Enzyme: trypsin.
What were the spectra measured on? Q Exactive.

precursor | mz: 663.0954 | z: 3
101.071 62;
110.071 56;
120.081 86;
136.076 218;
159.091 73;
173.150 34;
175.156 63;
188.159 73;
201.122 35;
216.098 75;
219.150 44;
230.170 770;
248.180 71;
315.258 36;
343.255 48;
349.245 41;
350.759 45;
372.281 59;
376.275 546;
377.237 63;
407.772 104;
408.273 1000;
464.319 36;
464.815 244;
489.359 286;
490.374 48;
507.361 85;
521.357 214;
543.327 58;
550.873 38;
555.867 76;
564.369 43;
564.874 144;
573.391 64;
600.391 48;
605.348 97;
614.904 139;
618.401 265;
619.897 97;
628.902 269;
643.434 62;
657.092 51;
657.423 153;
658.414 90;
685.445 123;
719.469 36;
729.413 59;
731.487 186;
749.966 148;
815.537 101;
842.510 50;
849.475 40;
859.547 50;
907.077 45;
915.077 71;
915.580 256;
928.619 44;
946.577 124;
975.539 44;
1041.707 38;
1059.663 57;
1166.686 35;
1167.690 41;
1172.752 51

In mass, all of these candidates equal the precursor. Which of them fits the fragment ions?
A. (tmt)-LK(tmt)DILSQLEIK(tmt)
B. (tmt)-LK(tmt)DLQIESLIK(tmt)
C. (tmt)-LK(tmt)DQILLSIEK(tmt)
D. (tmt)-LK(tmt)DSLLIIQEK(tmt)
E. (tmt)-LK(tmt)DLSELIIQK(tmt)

A, peptide (tmt)-LK(tmt)DILSQLEIK(tmt). b and y ions that find a matching peak: 20 for A, 11 for B, 8 for C, 8 for D and 9 for E.

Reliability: 0.99
Peaks accounted for: b3^2 at 408.273, cleaved tag at 230.170, y1 at 376.275, y2 at 489.359, b7^2 at 628.902, y3 at 618.401, b4^2 at 464.815, b5^2 at 521.357, y4 at 731.487, p-17^3 at 657.423, b9^2 at 749.966, b6^2 at 564.874, y6 at 946.577, b8^2 at 685.445, b3 at 815.537, b7-18^2 at 619.897, b6-18^2 at 555.867, internal SQ at 216.098, Imm-Q at 101.071, y7 at 1059.663, y8 at 1172.752, p-18^3 at 657.092, y5 at 859.547, y3-18 at 600.391, b1 at 343.255, b2^2 at 350.759, b4 at 928.619, b5 at 1041.707, a1 at 315.258, internal LS at 201.122